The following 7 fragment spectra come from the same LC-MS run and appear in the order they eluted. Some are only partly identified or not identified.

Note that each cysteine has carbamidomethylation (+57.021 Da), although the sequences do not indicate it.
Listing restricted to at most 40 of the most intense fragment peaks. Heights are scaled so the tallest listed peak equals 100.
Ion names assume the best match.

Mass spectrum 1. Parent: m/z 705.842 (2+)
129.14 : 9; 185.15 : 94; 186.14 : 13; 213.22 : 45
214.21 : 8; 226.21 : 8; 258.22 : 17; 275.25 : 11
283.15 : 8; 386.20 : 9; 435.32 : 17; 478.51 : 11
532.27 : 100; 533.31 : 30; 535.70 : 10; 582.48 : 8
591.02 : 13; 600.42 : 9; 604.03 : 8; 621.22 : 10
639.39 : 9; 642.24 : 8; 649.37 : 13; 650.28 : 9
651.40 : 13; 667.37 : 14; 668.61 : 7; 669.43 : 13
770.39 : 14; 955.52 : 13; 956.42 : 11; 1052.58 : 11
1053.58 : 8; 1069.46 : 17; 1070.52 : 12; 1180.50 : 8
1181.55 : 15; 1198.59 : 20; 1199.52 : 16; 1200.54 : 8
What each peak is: y(2) +QK 275.25 | y(3) +C 435.32 | y(4) +P 532.27 | y(5) +H 669.43 | y(6) +T 770.39 | y(8) +GQ 955.52 | y(8)^2 478.51 | y(9) +N 1069.46 | y(10) +E 1198.59 | y(11)^2 +V 649.37 | b(2) +IV 213.22 | y(1)-H2O 129.14 | y(2)-NH3 258.22 | y(5)-H2O 651.40 | y(9)-NH3 1052.58 | y(10)-H2O 1180.50 | y(10)-NH3 1181.55 | y(10)-H2O^2 591.02 | a(2) 185.15 | y(4) 13C 533.31 | y(9)-NH3 13C 1053.58 | y(9) 13C 1070.52 | y(10) 13C 1199.52
Peptide call: IVENGQTHPCQK - 0.99
Chemical formula: C58H95N19O20S; Organism: Homo sapiens; Order taken from the database: G5-Q6, Q11-K12

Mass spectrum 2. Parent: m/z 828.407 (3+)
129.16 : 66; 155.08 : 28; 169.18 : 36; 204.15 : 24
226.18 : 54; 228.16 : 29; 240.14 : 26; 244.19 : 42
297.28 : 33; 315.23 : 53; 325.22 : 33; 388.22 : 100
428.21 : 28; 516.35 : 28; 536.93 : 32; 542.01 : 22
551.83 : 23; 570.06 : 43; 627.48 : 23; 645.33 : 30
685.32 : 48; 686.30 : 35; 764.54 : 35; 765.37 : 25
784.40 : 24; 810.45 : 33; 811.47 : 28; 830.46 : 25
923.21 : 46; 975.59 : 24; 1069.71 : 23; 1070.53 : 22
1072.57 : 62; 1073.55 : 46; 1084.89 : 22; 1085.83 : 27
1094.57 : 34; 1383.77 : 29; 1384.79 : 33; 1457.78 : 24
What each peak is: none made
Peptide call: unassigned

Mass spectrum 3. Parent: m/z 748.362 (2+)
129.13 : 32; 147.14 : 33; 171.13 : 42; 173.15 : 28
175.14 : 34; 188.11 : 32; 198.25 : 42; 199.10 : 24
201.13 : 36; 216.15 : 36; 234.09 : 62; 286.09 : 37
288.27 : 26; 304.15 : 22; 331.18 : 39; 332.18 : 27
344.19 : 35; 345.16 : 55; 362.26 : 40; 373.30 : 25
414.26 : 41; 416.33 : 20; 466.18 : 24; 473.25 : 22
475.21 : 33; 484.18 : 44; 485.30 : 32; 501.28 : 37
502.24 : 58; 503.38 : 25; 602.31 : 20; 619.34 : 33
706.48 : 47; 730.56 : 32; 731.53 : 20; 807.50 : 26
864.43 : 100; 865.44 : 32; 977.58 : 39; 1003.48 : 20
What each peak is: y(1) +K 147.14 | y(2) +S 234.09 | y(3) +Q 362.26 | y(4) +L 475.21 | y(6) +GS 619.34 | y(7) +S 706.48 | y(8) +T 807.50 | y(9) +G 864.43 | y(10) +L 977.58 | b(2) +QS 216.15 | y(1)-H2O 129.13 | y(6)-NH3 602.31 | b(4)-H2O 414.26 | b(5)-H2O 501.28 | b(5)-NH3 502.24 | b(11)-H2O 1003.48 | a(2) 188.11 | b(5)-NH3 13C 503.38 | y(9) 13C 865.44
Peptide call: QSTDSLGTSGSLQSK - 0.99
Chemical formula: C59H102N18O27; Organism: Homo sapiens; Order taken from the database: Q1-S2, T3-S5, G10-S11

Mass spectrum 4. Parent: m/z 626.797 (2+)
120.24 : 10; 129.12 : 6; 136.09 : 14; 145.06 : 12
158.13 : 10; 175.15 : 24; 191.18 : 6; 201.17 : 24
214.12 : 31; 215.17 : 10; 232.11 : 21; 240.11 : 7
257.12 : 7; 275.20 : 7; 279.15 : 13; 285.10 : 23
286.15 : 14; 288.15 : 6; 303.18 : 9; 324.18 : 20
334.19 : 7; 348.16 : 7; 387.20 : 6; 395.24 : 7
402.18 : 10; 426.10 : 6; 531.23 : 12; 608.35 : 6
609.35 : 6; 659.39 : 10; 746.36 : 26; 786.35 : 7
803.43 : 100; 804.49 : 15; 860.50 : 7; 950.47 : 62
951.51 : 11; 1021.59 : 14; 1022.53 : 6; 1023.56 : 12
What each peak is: y(1) +R 175.15 | y(2) +L 288.15 | y(4) +EN 531.23 | y(5) +Q 659.39 | y(6) +S 746.36 | y(7) +G 803.43 | y(8) +F 950.47 | y(9) +A 1021.59 | b(2) +SG 145.06 | b(3) +S 232.11 | b(4) +A 303.18 | y(1)-NH3 158.13 | y(7)-NH3 786.35 | b(3)-H2O 214.12 | b(4)-H2O 285.10 | a(4) 275.20 | y(3) or y(7)^2 402.18 | immonium F 120.24 | y(7) 13C 804.49 | y(8) 13C 951.51 | y(9) 13C 1022.53
Peptide call: SGSAFGSQENLR - 0.99
Chemical formula: C51H81N17O20; Organism: Homo sapiens; Order taken from the database: S1-G2, E9-N10

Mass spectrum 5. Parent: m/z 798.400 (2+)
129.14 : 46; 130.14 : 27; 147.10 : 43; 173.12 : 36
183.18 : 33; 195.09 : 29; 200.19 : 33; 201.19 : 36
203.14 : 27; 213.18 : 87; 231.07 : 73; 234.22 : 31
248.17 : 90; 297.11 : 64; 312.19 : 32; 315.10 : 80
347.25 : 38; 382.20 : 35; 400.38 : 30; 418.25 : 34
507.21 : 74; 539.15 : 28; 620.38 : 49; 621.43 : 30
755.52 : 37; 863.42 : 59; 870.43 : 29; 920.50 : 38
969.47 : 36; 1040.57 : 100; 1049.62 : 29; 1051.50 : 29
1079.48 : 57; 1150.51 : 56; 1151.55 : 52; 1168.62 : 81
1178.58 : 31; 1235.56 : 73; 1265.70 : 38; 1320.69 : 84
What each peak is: y(1) +K 147.10 | y(2) +T 248.17 | y(4) +GL 418.25 | y(8) 870.43 | y(9) +V 969.47 | y(10) +A 1040.57 | y(11) +Q 1168.62 | b(2) +EA 201.19 | b(3) +N 315.10 | b(8) 863.42 | b(10) +SE 1079.48 | b(11) +V 1178.58 | b(12) +G 1235.56 | y(1)-H2O 129.14 | b(2)-H2O 183.18 | b(3)-H2O 297.11 | b(5)-NH3 539.15 | a(2) 173.12 | a(10) 1051.50
Peptide call: EANIQAVDSEVGLTK, carrying a sodium ion in place of a proton (+21.982 Da) at an undetermined site - 0.90
Organism: Homo sapiens

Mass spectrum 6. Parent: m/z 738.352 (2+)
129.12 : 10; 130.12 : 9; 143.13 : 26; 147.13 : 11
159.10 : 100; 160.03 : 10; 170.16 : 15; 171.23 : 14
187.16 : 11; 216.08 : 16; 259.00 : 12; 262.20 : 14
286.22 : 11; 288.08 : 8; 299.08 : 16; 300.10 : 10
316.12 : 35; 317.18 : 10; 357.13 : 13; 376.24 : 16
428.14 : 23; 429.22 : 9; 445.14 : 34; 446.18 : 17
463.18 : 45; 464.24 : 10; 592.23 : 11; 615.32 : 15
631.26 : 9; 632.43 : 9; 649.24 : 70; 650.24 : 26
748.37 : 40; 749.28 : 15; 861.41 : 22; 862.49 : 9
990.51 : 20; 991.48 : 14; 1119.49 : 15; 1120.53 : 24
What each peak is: y(1) +K 147.13 | y(2) +D 262.20 | y(3) +N 376.24 | y(4) +S 463.18 | y(5) +E 592.23 | y(6) +G 649.24 | y(7) +V 748.37 | y(8) +I 861.41 | y(9) +E 990.51 | y(10) +E 1119.49 | b(3) +AVW 357.13 | b(5) +EE 615.32 | y(1)-H2O 129.12 | y(6)-H2O 631.26 | y(6)-H2O^2 316.12 | a(2) 143.13 | immonium W 159.10 | y(4) 13C 464.24 | y(6) 13C 650.24 | y(7) 13C 749.28 | y(8) 13C 862.49 | y(9) 13C 991.48
Peptide call: AVWEEIVGESNDK - 0.99
Chemical formula: C64H98N16O24; Organism: Homo sapiens; Order taken from the database: A1-W3

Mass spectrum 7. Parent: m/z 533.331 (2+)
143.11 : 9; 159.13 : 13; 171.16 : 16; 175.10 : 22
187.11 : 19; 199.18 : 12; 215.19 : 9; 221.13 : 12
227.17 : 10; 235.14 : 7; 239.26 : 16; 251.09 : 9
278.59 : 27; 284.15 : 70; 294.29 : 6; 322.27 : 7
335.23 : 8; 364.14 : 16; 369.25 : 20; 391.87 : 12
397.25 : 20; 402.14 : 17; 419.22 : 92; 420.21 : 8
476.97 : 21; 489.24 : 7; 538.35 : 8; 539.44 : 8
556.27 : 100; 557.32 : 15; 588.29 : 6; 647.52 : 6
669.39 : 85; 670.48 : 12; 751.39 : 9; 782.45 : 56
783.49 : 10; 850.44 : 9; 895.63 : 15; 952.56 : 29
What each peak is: y(1) +R 175.10 | y(2) +F 322.27 | y(3) +P 419.22 | y(4) +H 556.27 | y(4)^2 278.59 | y(5) +L 669.39 | y(5)^2 335.23 | y(6) +L 782.45 | y(6)^2 391.87 | y(7) +L 895.63 | y(8) +G 952.56 | y(8)^2 476.97 | b(2) +LG 171.16 | b(3) +L 284.15 | b(4) +L 397.25 | b(6) +LH 647.52 | y(3)-NH3 402.14 | y(4)-H2O 538.35 | a(2) 143.11 | a(4) 369.25 | y(3) 13C 420.21 | y(4) 13C 557.32 | y(5) 13C 670.48 | y(6) 13C 783.49
Peptide call: LGLLLHPFR - 0.99
Chemical formula: C52H84N14O10; Organism: Homo sapiens; Order taken from the database: none

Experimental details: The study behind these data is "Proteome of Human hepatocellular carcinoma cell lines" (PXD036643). Species of origin: Homo sapiens. The sample: run type: fraction series; strain: HCCLM3; material: cultured cells; health: hepatocellular carcinoma; medium: DMEM with 10% fetal bovine serum; extract: whole-cell lysate tryptic peptides, high-pH reversed-phase fractionated; fraction: 2. The proteins were cleaved with trypsin. Which instrument and fragmentation? Q Exactive HF and HCD. Expect fragment mass errors of up to 0.5 m/z.